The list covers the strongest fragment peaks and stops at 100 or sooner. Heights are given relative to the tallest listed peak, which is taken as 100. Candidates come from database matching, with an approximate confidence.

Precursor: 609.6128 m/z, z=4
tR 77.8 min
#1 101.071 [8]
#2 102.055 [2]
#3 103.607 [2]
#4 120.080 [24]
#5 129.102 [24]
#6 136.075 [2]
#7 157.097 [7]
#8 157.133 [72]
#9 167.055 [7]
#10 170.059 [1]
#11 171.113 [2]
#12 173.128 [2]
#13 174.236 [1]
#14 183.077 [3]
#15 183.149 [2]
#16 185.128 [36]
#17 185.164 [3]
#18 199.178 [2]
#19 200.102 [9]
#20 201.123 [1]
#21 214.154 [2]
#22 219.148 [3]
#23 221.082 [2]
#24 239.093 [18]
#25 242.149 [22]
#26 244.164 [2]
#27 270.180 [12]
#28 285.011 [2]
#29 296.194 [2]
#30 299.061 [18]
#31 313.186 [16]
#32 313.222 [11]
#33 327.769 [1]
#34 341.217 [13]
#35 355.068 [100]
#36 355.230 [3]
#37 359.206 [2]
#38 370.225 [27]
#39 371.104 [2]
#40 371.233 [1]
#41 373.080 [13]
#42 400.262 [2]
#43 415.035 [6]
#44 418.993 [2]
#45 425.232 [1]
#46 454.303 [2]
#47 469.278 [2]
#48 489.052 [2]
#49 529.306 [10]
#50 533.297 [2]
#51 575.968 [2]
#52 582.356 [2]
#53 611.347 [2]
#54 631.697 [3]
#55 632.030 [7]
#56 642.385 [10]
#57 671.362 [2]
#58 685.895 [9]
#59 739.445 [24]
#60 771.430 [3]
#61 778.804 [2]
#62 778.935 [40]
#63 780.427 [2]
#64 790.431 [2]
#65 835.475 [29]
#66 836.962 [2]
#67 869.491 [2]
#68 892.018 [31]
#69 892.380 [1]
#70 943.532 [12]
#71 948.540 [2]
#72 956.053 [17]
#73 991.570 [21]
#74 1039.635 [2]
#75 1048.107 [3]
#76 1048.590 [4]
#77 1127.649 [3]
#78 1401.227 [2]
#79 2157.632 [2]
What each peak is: 101.071 is Imm-Q, 102.055 is Imm-E, 120.080 is Imm-F, 129.102 is y(1)-H2O, 157.097 is internal-GV, 157.133 is a(2), 171.113 is internal-LG, 185.128 is b(2), 200.102 is internal-AQ, 214.154 is a(3), 242.149 is b(3), 244.164 is y(2), 270.180 is internal-LGV, 313.186 is y(5)-NH3^2, 313.222 is a(4), 341.217 is b(4), 355.230 is internal-QLI, 370.225 is y(6)^2, 400.262 is y(3), 454.303 is b(5), 529.306 is y(4), 642.385 is y(5), 685.895 is y(12)^2, 739.445 is y(6), 778.935 is y(13)^2, 835.475 is y(14)^2, 869.491 is y(7)-NH3, 892.018 is y(15)^2, 943.532 is y(8), 956.053 is y(16)^2, 991.570 is y(17)^2, 1048.107 is y(18)^2, 1127.649 is y(10)
Interpretation: ALGVLAQLIWSRALGFPLERPK
Certainty: very high, 99%
Modified residues: none
Chemical formula: C115H187N31O27
Mass error: +0.3 ppm
Matched intensity: 67%
Bonds covered: 16 of 21
Protein: Citrate synthase, mitochondrial (CS, O75390)
Location: 429-450
Taxon: Homo sapiens
Observed mass: 2434.422 Da
Order not shown by the fragments: A1-L2, S11-R12, A13-L14, G15-F16, P21-K22

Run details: The origin of the sample is Homo sapiens. Conditions of this sample: material: ejaculated spermatozoa. Peptides were produced with trypsin as the protease. Fragment ions were generated by HCD.